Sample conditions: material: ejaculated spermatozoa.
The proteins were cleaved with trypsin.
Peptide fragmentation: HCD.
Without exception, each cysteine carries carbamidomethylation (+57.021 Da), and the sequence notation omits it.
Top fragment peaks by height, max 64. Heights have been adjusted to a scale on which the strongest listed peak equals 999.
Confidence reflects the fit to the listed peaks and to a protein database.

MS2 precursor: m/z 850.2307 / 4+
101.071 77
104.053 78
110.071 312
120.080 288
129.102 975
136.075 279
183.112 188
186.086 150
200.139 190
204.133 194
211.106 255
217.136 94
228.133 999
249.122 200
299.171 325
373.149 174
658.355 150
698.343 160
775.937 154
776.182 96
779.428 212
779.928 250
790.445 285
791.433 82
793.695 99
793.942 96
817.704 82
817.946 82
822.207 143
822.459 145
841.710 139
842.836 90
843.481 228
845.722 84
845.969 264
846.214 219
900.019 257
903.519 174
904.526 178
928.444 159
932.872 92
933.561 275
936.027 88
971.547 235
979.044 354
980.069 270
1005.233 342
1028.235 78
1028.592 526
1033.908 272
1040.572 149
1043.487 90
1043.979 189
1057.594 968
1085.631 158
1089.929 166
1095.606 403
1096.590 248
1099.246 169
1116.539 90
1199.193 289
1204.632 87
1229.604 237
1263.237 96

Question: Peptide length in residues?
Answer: 31 residues long.

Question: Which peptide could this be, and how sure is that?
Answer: INASTDSLAKDLIVSALKLIQYHLTQQTKGK
Certainty: 99%

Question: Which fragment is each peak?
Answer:
228.133 → b2
129.102 → y1-H2O
1057.594 → y29 3+
1028.592 → y18 2+
1095.606 → y30 3+
979.044 → y17 2+
299.171 → b3
110.071 → H immonium
1199.193 → y21 2+
790.445 → y7
136.075 → Y immonium
1033.908 → y28 3+
845.969 → parent-NH3 4+
900.019 → y15 2+
211.106 → b2-NH3
779.928 → y13 2+ iso1
1229.604 → b12
843.481 → y14 2+
846.214 → parent-NH3 4+ iso1
779.428 → y13 2+
204.133 → y2
200.139 → a2
904.526 → y8 iso1
903.519 → y8
186.086 → NA internal
1040.572 → y9
1263.237 → y22 2+
932.872 → y25 3+
1116.539 → b11
845.722 → parent-H2O 4+
791.433 → b16-H2O 2+
101.071 → Q immonium

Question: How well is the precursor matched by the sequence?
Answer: Theoretical m/z 850.2318; mass error -1.3 ppm.

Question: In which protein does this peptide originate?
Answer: A-kinase anchor protein 4 (AKAP4, Q5JQC9), residues 533 to 563.

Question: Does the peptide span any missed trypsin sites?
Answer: Yes; the enzyme missed 3, after K10, K18 and K29.

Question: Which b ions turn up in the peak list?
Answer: b2, b3, b11 and b12.